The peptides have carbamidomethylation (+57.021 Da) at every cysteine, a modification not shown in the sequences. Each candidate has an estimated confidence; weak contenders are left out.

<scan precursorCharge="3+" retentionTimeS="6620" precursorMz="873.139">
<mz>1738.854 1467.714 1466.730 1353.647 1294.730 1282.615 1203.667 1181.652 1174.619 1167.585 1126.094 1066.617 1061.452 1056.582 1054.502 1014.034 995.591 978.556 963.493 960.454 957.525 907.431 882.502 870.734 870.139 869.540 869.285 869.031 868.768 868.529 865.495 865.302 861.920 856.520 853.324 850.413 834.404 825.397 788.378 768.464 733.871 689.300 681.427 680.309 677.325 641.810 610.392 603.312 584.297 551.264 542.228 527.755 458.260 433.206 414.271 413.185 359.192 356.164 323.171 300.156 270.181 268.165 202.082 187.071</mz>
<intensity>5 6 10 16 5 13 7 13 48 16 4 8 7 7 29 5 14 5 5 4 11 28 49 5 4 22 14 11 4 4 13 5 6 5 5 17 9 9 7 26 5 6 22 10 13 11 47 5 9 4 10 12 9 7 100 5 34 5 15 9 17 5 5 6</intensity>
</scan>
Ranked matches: {"[Carbamyl]-IIPPQPMEGLGFLDALNSAPVPGIK": "high"}
Modifications: carbamylation on the N-terminus; Elemental formula: C120H193N29O34S; Monoisotopic mass: 2616.3985 Da; Backbone bonds with an ion: 11 of 24; Protein's organism: Homo sapiens; Precursor neutral mass: 2616.395 Da; Residues the ladder does not order: I1-I2, P4-F12, P20-V21, P22-K25
Explained peaks:
414.271 y4
882.502 y9
1174.619 y23(2+)
610.392 y6
768.464 y8
681.427 y7
270.181 b2
323.171 int PPQ
995.591 y10
1181.652 y12
680.309 int PPQPME
300.156 int EGL
1066.617 y11
433.206 int GFLD
187.071 int EG
202.082 int NS
978.556 y10-NH3
268.165 int APV
1294.730 y13
551.264 int PPQPM
1126.094 y22(2+)

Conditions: The biological source of the sample is Homo sapiens. Digestion was done with trypsin. Tandem mass spectra were obtained by HCD.